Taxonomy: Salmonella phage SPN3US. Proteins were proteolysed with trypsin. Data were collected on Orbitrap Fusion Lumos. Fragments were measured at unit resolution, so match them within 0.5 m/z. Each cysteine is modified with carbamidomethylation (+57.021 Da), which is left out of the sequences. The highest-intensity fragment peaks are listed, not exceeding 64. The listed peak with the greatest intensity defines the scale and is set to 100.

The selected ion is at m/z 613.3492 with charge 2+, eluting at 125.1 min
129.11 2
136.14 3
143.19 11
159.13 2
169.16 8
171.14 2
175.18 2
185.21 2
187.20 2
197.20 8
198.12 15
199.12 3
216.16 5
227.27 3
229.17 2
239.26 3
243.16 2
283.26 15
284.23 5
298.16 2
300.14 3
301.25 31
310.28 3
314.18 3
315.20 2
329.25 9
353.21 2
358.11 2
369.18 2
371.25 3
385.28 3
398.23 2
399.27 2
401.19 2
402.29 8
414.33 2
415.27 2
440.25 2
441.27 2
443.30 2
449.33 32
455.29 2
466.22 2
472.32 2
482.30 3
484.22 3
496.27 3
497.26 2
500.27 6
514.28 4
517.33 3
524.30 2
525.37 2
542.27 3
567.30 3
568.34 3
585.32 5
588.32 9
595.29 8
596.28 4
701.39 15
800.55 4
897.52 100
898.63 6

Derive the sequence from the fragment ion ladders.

With a charge of 2+, the precursor at m/z 613.3492 amounts to 1224.684 Da as a neutral molecule.

y series, reading in from the C-terminus, initial value water plus a proton (19.018):
y1 175.18: +156.16 = R
y? 402.29: +227.11 = a gap that could be A + R, or K/Q + V, or L/I + N
y? 517.33: +115.04 = D
y? 588.32: +70.99 = A
y? 701.39: +113.07 = L/I
y? 800.55: +99.16 = V
y? 897.52: +96.97 = P
From: last y ion; to: whole peptide (MH+); difference: 328.17 = an unassigned stretch

b ladder from the N-terminus, baseline proton = 1.007:
b2 159.13: +158.12 = a gap that could be A + S, or G + T
b3 216.16: +57.03 = G
b4 329.25: +113.09 = L/I
b6 525.37: +196.12 = a gap that could be P + V

Together the steps give {158.12}GLPVLAD{227.11}R, with each open stretch written as its mass. Leu and Ile weigh the same, so both are written L.

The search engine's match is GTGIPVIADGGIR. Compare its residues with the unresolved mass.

- GT: calculated 158.069, observed 158.12
- GGI: calculated 227.127, observed 227.11
Its calculated mass is 1224.683 Da, and the precursor gives 1224.684.

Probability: 0.99
Annotation:
y9: 897.52
y9++: 449.33
a4: 301.25
y7: 701.39
b3-H2O: 198.12
b4: 329.25
y6: 588.32
y4: 402.29
y9 isotope: 898.63
y5-NH3: 500.27
b3: 216.16
y8: 800.55
y5: 517.33
y4-NH3: 385.28
y1: 175.18
b6: 525.37
a5: 398.23
b2: 159.13